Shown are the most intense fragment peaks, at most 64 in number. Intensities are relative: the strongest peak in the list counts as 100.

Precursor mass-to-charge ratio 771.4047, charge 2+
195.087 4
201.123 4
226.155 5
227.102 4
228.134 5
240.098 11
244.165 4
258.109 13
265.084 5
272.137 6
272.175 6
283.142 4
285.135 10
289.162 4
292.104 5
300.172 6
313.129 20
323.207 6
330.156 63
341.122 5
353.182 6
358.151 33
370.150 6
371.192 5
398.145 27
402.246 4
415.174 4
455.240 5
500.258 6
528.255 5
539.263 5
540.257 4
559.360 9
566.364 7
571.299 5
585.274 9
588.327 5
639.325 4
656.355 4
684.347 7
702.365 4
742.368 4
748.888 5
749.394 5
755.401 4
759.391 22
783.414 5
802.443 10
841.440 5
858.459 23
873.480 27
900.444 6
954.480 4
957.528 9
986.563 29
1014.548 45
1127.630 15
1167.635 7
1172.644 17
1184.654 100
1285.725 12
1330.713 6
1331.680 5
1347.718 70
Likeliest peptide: (+57.02)-HYGLGVVGNWLNR
Match probability: 55%
Next best: H(+57.02)YGLGVVGNWLNR 30%
From protein: Inactive rhomboid protein 2 (RHBDF2, Q6PJF5); Protein positions: 368-380; Taxon: Homo sapiens
Matched peaks for the leading candidate: y2 = 289.162, y3 = 402.246, y4 = 588.327, y5 = 702.365, y6 = 759.391, y7 = 858.459, y8 = 957.528, y9 = 1014.548, y10 = 1127.630, y11 = 1184.654, y12 = 1347.718, b1 = 195.087, b2 = 358.151, b3 = 415.174, b4 = 528.255, b5 = 585.274, b6 = 684.347, b7 = 783.414, b9 = 954.480, y2-NH3 = 272.137, y4-NH3 = 571.299, y6-NH3 = 742.368, y7-NH3 = 841.440, y11-NH3 = 1167.635, a2 = 330.156, a4 = 500.258, a6 = 656.355, LN internal = 228.134, WL-CO internal = 272.175, WL internal = 300.172

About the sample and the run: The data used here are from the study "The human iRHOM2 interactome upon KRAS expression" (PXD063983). Species of origin: Homo sapiens. Anti-HA immunoprecipitation from DDM RIPA lysates; on-bead urea denaturation, TCEP/chloroacetamide, LysC/trypsin digest, HLB desalting; nanoLC C18 50 cm, 60 min gradient, Q Exactive DDA top10 HCD. Conditions of this sample: material: cells (anti-HA immunoprecipitate); genotype: HA-iRhom2 wild type; treatment: KRAS G12V expression; medium: DMEM high glucose with 10% FBS; extract: anti-HA pull-down, on-bead tryptic digest. Proteins were proteolysed with trypsin. Measured on Q Exactive (HCD).